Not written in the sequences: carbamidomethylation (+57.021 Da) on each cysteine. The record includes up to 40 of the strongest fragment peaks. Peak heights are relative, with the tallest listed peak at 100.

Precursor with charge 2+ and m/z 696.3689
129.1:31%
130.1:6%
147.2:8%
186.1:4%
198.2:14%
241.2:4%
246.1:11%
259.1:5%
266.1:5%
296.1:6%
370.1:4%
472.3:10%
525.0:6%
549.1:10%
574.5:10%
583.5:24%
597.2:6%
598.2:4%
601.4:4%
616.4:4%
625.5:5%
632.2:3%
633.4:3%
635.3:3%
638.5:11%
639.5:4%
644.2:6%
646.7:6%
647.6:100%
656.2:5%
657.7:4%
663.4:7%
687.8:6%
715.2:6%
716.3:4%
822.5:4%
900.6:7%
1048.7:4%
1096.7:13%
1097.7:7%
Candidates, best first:
  AGIVEVKGNT(+79.97)PVK: 0.98
Modifications: phosphorylation on T10; Molecular formula: C58H103N16O21P; Intensity explained: 54%; Bond coverage: 4 of 12; Residues the ladder does not order: A1-G2, I3-G8, N9-P11
Matched peaks:
- 147.2: y(1)+
- 246.1: y(2)+
- 638.5: y(5)+
- 129.1: b(2)+
- 597.2: y(6)-H3PO4+
- 583.5: y(11)-H3PO4++
- 1048.7: b(11)-H3PO4+
- 574.5: b(12)-H3PO4++
- 647.6: precursor-H3PO4++
- 639.5: y(5)+ iso1

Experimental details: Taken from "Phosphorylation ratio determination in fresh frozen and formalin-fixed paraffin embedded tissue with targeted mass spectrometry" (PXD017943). The sample originates from Homo sapiens. Experimental condition: material: fresh frozen brain tissue; clinical group: normal brain. The measurements were made on Orbitrap Fusion Lumos. Low-resolution MS/MS; allow 0.5 m/z on fragment masses.